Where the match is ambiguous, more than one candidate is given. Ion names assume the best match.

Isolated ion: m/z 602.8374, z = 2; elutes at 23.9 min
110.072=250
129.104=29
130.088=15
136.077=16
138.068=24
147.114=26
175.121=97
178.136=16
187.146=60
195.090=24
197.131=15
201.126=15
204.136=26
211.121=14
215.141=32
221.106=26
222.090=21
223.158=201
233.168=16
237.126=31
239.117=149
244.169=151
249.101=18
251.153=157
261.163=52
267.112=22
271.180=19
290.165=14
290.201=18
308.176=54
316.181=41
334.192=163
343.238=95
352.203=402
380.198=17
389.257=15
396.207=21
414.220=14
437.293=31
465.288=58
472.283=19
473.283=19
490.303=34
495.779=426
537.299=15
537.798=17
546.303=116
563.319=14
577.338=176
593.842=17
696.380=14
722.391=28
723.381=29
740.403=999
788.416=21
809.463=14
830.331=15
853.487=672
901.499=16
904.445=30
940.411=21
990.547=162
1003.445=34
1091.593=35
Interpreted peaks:
- y1, 175.121
- y3, 389.257
- y4, 490.303
- y5, 577.338
- y6, 740.403
- y7, 853.487
- y8, 990.547
- y8 2+, 495.779
- y9, 1091.593
- y9 2+, 546.303
- b2, 215.141
- b3, 352.203
- b4, 465.288
- y2-NH3, 271.180
- y4-NH3, 473.283
- y6-H2O, 722.391
- y6-NH3, 723.381
- y9-H2O 2+, 537.299
- b2-H2O, 197.131
- b3-H2O, 334.192
- a2, 187.146
- a4, 437.293
- p-H2O 2+, 593.842
- int(TH-CO), 211.121
- int(TH-H2O), 221.106
- int(HI-CO), 223.158
- int(TH), 239.117
- int(HI), 251.153
- int(HIY), 414.220
- immonium H, 110.072
- immonium Y, 136.077
- y9-H2O 2+ isotope, 537.798
Leading candidate: ITHIYSTTLR
Match confidence: 99%
PTMs: none
Molecular formula: C54H89N15O16
Theoretical neutral mass: 1203.6612 Da
Precursor error: -0.8 ppm
Intensity explained: 83%
Bond coverage: 8 of 9
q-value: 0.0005
Protein match: Calcium-transporting ATPase sarcoplasmic/endoplasmic reticulum type (SERCA, P22700)
Protein positions: 165-174
Taxon: Drosophila melanogaster

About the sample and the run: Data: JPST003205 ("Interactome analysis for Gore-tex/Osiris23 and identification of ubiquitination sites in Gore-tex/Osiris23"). Biological source: Drosophila melanogaster. The sample: strain: Schneider 2 (S2) cells; material: cultured cells; medium: Sf-900II serum-free medium. The enzyme used for digestion was trypsin.